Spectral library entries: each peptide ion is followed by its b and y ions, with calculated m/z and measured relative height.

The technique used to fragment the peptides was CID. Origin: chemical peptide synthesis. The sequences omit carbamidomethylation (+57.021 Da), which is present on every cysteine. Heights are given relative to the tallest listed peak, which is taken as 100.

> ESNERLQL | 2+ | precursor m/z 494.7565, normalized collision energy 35
[
(217.082, 16) = b2
(260.160, 8) = y2
(329.698, 2) = y5^2+
(331.125, 4) = b3
(365.180, 3) = b6^2+
(373.245, 12) = y3
(386.719, 8) = y6^2+
(429.209, 100) = b7^2+
(430.235, 20) = y7^2+
(460.167, 5) = b4
(529.346, 7) = y4
(616.269, 9) = b5
(658.388, 6) = y5
(729.353, 19) = b6
(772.431, 32) = y6
(857.411, 28) = b7
]

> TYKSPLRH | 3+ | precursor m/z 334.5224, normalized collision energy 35
[
(156.077, 43) = y1
(156.593, 4) = y2^2+
(213.135, 1) = y3^2+
(240.626, 4) = b4^2+
(261.661, 17) = y4^2+
(265.118, 20) = b2
(289.153, 9) = b5^2+
(305.177, 18) = y5^2+
(312.178, 23) = y2
(345.695, 2) = b6^2+
(369.224, 100) = y6^2+
(393.213, 4) = b3
(423.745, 66) = b7^2+
(425.262, 13) = y3
(450.756, 74) = y7^2+
(480.245, 4) = b4
(522.315, 25) = y4
(577.298, 3) = b5
(609.347, 26) = y5
]

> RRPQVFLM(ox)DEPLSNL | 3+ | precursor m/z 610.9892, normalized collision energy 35
[
(246.145, 5) = y2
(269.664, 2) = b4^2+
(333.177, 6) = y3
(449.275, 3) = b7^2+
(522.792, 4) = b8^2+
(543.314, 13) = y5
(580.306, 7) = b9^2+
(644.827, 42) = b10^2+
(693.353, 2) = b11^2+
(749.895, 71) = b12^2+
(784.458, 16) = b6
(787.383, 2) = y7
(793.411, 51) = b13^2+
(850.433, 100) = b14^2+
]

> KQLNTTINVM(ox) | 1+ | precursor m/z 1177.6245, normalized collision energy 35
[
(379.165, 1) = y3
(484.288, 2) = b4
(585.336, 4) = b5
(686.383, 8) = b6
(694.344, 1) = y6
(799.467, 49) = b7
(808.387, 2) = y7
(913.510, 22) = b8
(921.471, 3) = y8
(1012.579, 100) = b9
(1049.530, 5) = y9
]

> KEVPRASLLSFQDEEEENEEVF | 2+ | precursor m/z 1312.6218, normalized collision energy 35
[
(610.367, 2) = b5
(681.404, 1) = b6
(768.436, 1) = b7
(865.441, 2) = b15^2+
(881.520, 4) = b8
(929.963, 2) = b16^2+
(994.604, 22) = b9
(1024.411, 1) = y8
(1051.505, 14) = b18^2+
(1081.636, 4) = b10
(1085.992, 2) = y18^2+
(1116.027, 16) = b19^2+
(1134.519, 8) = y19^2+
(1153.453, 2) = y9
(1180.548, 46) = b20^2+
(1184.053, 4) = y20^2+
(1228.705, 8) = b11
(1230.082, 100) = b21^2+
(1248.574, 2) = y21^2+
(1356.763, 9) = b12
(1471.790, 29) = b13
(1600.833, 7) = b14
(1729.875, 10) = b15
(1858.918, 7) = b16
(1987.961, 5) = b17
]

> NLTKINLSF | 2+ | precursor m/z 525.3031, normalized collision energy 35
[
(166.086, 12) = y1
(228.134, 34) = b2
(229.142, 3) = b4^2+
(253.118, 21) = y2
(329.182, 6) = b3
(366.202, 3) = y3
(399.248, 4) = b7^2+
(411.740, 2) = y7^2+
(442.764, 30) = b8^2+
(457.277, 2) = b4
(468.282, 5) = y8^2+
(480.245, 3) = y4
(570.361, 6) = b5
(593.329, 4) = y5
(684.404, 6) = b6
(721.424, 15) = y6
(797.488, 31) = b7
(822.472, 100) = y7
(884.520, 29) = b8
]

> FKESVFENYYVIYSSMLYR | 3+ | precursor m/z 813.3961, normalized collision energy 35
[
(246.626, 1) = b4^2+
(276.171, 5) = b2
(338.182, 19) = y2
(378.689, 2) = y6^2+
(405.213, 4) = b3
(434.216, 1) = b7^2+
(451.266, 21) = y3
(460.221, 7) = y7^2+
(491.237, 3) = b8^2+
(492.245, 3) = b4
(516.763, 4) = y8^2+
(566.297, 5) = y9^2+
(572.769, 5) = b9^2+
(582.307, 35) = y4
(591.314, 10) = b5
(647.829, 2) = y10^2+
(654.301, 15) = b10^2+
(669.339, 61) = y5
(703.835, 20) = b11^2+
(729.360, 9) = y11^2+
(738.382, 26) = b6
(756.371, 92) = y6
(760.377, 46) = b12^2+
(786.382, 25) = y12^2+
(841.909, 14) = b13^2+
(850.903, 3) = y13^2+
(867.425, 9) = b7
(885.425, 21) = b14^2+
(919.434, 100) = y7
(924.437, 7) = y14^2+
(928.941, 8) = b15^2+
(973.971, 5) = y15^2+
(981.468, 9) = b8
(994.461, 22) = b16^2+
(1032.518, 51) = y8
(1051.003, 47) = b17^2+
(1082.009, 6) = y17^2+
(1131.587, 26) = y9
(1132.535, 27) = b18^2+
(1144.531, 6) = b9
(1146.056, 7) = y18^2+
(1294.650, 4) = y10
(1307.594, 9) = b10
(1406.663, 11) = b11
(1519.747, 5) = b12
]

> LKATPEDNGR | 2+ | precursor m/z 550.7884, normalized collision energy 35
[
(175.119, 4) = y1
(242.186, 19) = b2
(313.223, 7) = b3
(344.156, 3) = y6^2+
(346.183, 23) = y3
(394.680, 2) = y7^2+
(414.271, 18) = b4
(430.199, 2) = y8^2+
(435.222, 5) = b8^2+
(461.210, 4) = y4
(494.246, 21) = y9^2+
(511.324, 4) = b5
(590.253, 2) = y5
(640.366, 2) = b6
(687.306, 88) = y6
(755.393, 20) = b7
(788.353, 31) = y7
(859.390, 100) = y8
(926.458, 3) = b9
]

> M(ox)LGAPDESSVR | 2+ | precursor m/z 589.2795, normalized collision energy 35
[
(261.127, 19) = b2
(318.148, 18) = b3
(361.219, 7) = y3
(389.185, 34) = b4
(395.190, 2) = y7^2+
(448.251, 3) = y4
(577.294, 3) = y5
(789.374, 100) = y7
(860.411, 11) = y8
(917.432, 41) = y9
(1003.440, 2) = b10
(1030.516, 1) = y10
]

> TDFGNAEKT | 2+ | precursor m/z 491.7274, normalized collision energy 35
[
(217.082, 39) = b2
(248.160, 14) = y2
(281.645, 2) = y5^2+
(310.156, 1) = y6^2+
(364.150, 14) = b3
(377.203, 12) = y3
(383.690, 21) = y7^2+
(421.172, 5) = b4
(432.198, 21) = b8^2+
(441.204, 12) = y8^2+
(448.240, 23) = y4
(535.215, 8) = b5
(562.283, 8) = y5
(606.252, 9) = b6
(619.305, 43) = y6
(735.294, 25) = b7
(766.373, 100) = y7
(863.389, 37) = b8
(881.400, 4) = y8
]